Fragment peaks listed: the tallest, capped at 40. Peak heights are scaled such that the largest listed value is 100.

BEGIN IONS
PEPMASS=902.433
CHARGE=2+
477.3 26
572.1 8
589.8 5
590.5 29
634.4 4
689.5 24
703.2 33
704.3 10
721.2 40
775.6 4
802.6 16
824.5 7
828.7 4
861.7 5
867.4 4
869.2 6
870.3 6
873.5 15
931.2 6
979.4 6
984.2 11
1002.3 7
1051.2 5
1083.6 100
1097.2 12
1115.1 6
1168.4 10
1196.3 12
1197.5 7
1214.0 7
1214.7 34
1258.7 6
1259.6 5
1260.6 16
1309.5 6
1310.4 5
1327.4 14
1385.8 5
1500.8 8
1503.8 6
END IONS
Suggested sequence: [Acetyl]-NMDGNM[Oxidation]PLALVIGSEGK [about even]; or [Acetyl]-NM[Oxidation]DGNMPLALVIGSEGK [less likely]
The peaks do not settle the modification site.
Peak annotations under the best match: {"1083.6": "y11", "721.2": "b6", "1214.7": "b11", "703.2": "b6-H2O", "590.5": "y6", "477.3": "y5", "689.5": "y7", "802.6": "y8", "873.5": "y9", "984.2": "b9-H2O", "824.5": "y16(2+)", "1002.3": "b9", "1309.5": "b12-H2O", "931.2": "b8", "1310.4": "b12-H2O 13C"}

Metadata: Sampled organism(s): Bacillus subtilis subsp. subtilis str. 168. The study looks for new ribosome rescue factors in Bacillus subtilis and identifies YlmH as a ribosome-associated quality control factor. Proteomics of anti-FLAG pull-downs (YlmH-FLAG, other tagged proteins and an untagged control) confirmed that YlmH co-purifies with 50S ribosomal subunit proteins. Experimental condition: strain: 168; material: cells; medium: LB; extract: anti-FLAG affinity pull-down, in-gel tryptic digest. Protein cleavage by trypsin. Acquired on Q Exactive Plus. Fragment masses are of low resolution, good to about 0.5 m/z.